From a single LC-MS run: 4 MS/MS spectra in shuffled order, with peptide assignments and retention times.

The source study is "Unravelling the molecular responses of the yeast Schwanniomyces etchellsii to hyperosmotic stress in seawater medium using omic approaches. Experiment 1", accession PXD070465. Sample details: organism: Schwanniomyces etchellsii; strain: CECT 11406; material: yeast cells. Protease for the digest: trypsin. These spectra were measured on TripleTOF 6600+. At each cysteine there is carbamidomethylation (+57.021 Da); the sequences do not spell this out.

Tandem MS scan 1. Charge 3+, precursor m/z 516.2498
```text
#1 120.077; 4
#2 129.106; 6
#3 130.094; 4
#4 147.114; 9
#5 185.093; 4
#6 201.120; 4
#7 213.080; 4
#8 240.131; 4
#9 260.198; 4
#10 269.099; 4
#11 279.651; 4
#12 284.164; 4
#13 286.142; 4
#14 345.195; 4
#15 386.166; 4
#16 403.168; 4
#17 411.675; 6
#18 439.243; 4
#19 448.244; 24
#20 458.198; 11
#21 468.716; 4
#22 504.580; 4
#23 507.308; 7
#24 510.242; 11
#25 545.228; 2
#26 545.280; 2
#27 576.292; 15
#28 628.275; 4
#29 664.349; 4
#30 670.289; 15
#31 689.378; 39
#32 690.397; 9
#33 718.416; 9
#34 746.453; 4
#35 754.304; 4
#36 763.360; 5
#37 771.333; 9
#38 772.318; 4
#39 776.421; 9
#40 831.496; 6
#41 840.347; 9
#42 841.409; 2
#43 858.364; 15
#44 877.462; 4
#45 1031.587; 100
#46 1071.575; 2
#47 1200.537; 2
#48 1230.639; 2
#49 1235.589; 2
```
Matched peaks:
y1 147.11
y4 448.24
y5 576.29
y6 689.38
y6^2+ 345.20
y7 776.42
y8 877.46
y8^2+ 439.24
y10^2+ 545.28
b4 458.20
b6 670.29
b7 771.33
b7^2+ 386.17
b8 858.36
b11 1200.54
y5-H2O^2+ 279.65
b7-NH3 754.30
b8-H2O 840.35
precursor-H2O^3+ 510.24
Peptide call: DRGEPDTSLQTAEK
Match probability: 99%
Could also be: -
Recorded at 7.6 min

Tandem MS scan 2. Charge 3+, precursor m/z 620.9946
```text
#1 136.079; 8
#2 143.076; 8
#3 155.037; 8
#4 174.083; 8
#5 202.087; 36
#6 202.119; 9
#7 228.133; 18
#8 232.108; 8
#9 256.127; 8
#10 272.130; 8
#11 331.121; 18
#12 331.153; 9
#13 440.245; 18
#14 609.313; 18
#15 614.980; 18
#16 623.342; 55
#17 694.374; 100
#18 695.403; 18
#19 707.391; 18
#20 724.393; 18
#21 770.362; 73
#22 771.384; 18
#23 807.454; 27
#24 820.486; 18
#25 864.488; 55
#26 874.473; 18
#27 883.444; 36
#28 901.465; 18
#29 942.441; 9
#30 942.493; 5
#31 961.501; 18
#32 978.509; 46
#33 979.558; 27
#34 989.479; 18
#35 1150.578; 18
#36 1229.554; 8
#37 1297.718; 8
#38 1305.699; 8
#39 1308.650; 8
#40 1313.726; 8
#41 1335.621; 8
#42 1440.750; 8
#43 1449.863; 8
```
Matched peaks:
y5 623.34
y6 694.37
y7 807.45
y8 864.49
y9 978.51
y12 1305.70
b3 331.12
b7 770.36
b8 883.44
y9-NH3 961.50
b11-NH3 1150.58
a2 174.08
precursor-H2O^3+ 614.98
internal IN 228.13
internal PKDV 440.25
Peptide call: NSEPKDVINGLAEFLSK
Match probability: 99%
Could also be: -
Recorded at 34.4 min

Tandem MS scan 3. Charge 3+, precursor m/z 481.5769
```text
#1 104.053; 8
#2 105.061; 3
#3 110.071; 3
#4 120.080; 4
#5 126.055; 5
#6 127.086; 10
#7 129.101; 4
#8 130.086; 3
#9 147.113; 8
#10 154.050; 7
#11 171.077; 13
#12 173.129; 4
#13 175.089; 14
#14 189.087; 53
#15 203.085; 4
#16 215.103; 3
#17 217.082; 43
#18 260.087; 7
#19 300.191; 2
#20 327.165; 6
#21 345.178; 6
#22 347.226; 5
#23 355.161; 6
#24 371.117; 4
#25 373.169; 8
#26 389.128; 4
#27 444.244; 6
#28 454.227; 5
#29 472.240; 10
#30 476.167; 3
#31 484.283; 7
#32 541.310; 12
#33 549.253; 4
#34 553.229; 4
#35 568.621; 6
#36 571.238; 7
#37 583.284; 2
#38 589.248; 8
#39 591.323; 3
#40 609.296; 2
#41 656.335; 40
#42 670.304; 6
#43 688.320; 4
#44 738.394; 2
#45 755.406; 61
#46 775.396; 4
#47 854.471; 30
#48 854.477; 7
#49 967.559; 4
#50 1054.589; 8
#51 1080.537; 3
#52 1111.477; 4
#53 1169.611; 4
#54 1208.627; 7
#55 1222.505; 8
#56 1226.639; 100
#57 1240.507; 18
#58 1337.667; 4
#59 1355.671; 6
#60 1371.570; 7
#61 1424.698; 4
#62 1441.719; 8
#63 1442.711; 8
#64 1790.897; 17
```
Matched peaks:
y1 147.11
y3 347.23
y4 484.28
y5 541.31
y6 656.34
y7 755.41
y8 854.47
y9 967.56
y10 1054.59
y11 1169.61
y12 1226.64
y13 1355.67
b2 217.08
b4 389.13
b5 476.17
b6 589.25
b7 688.32
y1-H2O 129.10
y1-NH3 130.09
y12-H2O 1208.63
y13-H2O 1337.67
b4-H2O 371.12
b6-H2O 571.24
b7-H2O 670.30
a2 189.09
precursor 1442.71
internal VD 215.10
internal GDS 260.09
internal SLV 300.19
internal GDSL 373.17
imm H 110.07
Peptide call: SEGDSLVVDGHSIK
Match probability: 99%
Could also be: -
Recorded at 14.4 min

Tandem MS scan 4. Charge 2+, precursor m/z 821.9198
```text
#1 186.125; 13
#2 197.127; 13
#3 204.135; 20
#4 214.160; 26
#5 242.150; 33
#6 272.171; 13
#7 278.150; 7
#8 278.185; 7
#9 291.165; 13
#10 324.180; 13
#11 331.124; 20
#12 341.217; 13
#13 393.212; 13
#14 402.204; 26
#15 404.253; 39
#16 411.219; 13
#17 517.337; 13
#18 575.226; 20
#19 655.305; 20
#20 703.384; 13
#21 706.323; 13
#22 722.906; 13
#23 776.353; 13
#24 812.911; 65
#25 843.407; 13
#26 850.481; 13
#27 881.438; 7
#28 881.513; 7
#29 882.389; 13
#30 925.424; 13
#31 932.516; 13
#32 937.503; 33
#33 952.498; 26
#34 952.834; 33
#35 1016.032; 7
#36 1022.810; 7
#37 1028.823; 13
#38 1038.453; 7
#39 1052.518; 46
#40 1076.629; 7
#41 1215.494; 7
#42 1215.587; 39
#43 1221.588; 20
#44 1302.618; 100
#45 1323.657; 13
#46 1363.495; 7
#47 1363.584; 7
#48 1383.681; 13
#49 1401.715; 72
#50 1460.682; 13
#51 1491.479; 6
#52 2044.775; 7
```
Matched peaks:
y2 204.14
y3 291.17
y4 404.25
y5 517.34
y8 850.48
y9 937.50
y10 1052.52
y11 1215.59
y12 1302.62
y13 1401.72
b2 242.15
b3 341.22
y2-H2O 186.13
y13-H2O 1383.68
b4-NH3 411.22
b7-NH3 776.35
b9-NH3 1038.45
b11-H2O 1221.59
precursor-H2O^2+ 812.91
Peptide call: QLVSYDSFDAILSGK
Match probability: 99%
Could also be: -
Recorded at 32.5 min